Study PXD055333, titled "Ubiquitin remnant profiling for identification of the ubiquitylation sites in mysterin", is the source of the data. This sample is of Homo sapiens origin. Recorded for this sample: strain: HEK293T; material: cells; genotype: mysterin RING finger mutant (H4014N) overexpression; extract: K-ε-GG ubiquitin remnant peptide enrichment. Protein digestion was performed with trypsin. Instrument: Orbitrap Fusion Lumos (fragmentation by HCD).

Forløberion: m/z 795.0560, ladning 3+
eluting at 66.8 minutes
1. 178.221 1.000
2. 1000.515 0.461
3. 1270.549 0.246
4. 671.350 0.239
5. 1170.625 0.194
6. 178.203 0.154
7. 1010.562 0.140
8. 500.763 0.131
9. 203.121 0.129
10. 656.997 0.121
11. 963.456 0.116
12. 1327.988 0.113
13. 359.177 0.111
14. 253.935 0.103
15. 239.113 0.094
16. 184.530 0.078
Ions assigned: [(671.35, "y5"), (1000.52, "y7"), (500.76, "y7(2+)"), (1170.63, "y9"), (963.46, "y15(2+)"), (359.18, "b3"), (1270.55, "b11"), (203.12, "a2")]
Likeliest peptide: MVQVHELSC(+57.02)EGISK(+114.04)SYVFR
Estimated confidence: highly likely
Formula: C103H163N29O32S2
Monoisotopic mass: 2382.1460 Da
Error: +0.1 ppm
Intensity explained: 47%
Cleavages seen: 6 of 18
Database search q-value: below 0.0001
Organism: Homo sapiens
Measured neutral mass: 2382.146 Da
Residues the ladder does not order: M1-Q3, H5-E10, S13-K14, S15-R19